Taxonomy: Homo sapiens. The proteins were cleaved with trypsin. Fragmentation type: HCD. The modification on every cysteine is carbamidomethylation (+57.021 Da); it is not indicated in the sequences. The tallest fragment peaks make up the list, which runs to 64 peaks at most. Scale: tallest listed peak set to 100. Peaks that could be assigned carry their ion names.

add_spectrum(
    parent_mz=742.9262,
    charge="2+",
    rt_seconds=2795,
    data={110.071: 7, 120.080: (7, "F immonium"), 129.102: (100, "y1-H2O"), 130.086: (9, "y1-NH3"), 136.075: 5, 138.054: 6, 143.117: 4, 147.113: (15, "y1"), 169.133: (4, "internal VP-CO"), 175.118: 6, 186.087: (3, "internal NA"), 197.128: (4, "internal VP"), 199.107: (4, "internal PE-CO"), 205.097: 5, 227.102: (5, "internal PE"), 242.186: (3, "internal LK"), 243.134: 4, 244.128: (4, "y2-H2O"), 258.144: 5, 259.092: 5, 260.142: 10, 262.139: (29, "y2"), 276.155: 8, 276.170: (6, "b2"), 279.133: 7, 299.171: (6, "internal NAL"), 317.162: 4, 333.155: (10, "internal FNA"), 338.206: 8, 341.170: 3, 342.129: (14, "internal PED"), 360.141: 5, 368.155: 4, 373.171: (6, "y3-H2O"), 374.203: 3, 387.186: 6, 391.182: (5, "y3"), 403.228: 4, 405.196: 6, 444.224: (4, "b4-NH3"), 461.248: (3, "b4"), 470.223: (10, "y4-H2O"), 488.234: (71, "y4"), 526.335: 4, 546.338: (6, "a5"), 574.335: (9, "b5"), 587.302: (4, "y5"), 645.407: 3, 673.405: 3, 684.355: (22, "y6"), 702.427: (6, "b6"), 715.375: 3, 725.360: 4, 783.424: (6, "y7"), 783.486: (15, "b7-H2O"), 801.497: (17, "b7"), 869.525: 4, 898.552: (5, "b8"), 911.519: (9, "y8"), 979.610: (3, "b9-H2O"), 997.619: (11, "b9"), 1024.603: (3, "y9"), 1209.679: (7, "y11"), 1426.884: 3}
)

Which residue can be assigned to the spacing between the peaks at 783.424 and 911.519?
A gap of 128.095 fits lysine (K), residue mass 128.095.

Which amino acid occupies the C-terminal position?
K (lysine).

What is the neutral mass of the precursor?
Using (m/z − 1.00728) × 2, the mass is 1483.838 Da.

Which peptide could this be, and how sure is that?
KFNALKVPVPEDK [99%]

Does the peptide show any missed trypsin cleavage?
Yes, 2; the enzyme did not cut after K1 and K6.

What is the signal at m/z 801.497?
The peak at m/z 801.497 belongs to b7, i.e. the first 7 residues (KFNALKV), charge 1+.